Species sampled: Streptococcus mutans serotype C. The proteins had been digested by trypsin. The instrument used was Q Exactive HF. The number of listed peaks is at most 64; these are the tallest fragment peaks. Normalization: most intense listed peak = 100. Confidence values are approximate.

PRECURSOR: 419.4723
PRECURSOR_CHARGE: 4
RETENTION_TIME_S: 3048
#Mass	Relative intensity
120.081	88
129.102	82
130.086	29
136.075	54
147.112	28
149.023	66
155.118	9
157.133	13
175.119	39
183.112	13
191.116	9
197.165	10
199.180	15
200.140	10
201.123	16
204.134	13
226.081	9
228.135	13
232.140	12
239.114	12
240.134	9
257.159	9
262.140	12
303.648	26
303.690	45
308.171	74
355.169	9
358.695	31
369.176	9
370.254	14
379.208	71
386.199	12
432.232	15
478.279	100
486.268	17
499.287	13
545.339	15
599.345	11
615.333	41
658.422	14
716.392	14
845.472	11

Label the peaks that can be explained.
m/z 120.08: b2-H2O++
m/z 175.12: y1
m/z 200.14: internal-LN-CO
m/z 228.14: internal-LN
m/z 232.14: y2
m/z 239.11: internal-TH
m/z 240.13: b2-NH3
m/z 257.16: b2
m/z 308.17: y5++
m/z 358.70: y6++
m/z 369.18: b3-NH3
m/z 379.21: y3
m/z 386.20: b3
m/z 432.23: y7++
m/z 478.28: y4
m/z 499.29: b4
m/z 615.33: y5
m/z 716.39: y6

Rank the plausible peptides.
#1 KQELNQAFTHVFGR | 0.99

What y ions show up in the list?
y1, y2, y3, y4, y5, y6 and y7.